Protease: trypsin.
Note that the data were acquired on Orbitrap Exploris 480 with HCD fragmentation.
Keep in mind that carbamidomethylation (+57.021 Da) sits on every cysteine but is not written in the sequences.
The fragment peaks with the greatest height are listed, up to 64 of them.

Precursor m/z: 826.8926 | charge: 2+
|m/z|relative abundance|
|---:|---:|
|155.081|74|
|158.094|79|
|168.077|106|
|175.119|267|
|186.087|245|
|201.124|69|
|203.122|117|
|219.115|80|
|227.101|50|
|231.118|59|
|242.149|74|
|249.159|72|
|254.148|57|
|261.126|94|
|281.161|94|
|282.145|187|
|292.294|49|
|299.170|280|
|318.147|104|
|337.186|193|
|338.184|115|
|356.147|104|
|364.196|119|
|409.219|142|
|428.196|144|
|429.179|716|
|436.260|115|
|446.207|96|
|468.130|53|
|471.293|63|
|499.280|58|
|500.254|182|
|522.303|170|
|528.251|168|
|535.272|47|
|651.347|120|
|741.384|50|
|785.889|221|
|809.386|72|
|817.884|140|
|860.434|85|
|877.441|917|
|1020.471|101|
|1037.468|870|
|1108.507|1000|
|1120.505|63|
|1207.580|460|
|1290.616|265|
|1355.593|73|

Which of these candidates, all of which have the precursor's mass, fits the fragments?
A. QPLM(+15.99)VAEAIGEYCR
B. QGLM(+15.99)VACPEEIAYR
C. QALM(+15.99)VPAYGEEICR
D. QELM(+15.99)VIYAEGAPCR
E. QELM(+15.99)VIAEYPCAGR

Best fit: B
A count of matched b and y ions gives 1 for A, 12 for B, 1 for C, 1 for D and 1 for E.

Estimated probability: 99%
Fragment annotation: 175.119: y1 | 338.184: y2 | 409.219: y3 | 522.303: y4 | 651.347: y5 | 877.441: y7 | 1037.468: y8 | 1108.507: y9 | 1207.580: y10 | 186.087: b2 | 299.170: b3 | 446.207: b4 | 1290.616: y11-CH4SO | 168.077: b2-H2O | 281.161: b3-H2O | 282.145: b3-NH3 | 428.196: b4-H2O | 429.179: b4-NH3 | 528.251: b5-NH3 | 158.094: a2 | 817.884: precursor-H2O++ | 227.101: internal-PE | 261.126: internal-LM(+15.99) | 318.147: internal-GLM(+15.99) | 356.147: internal-PEE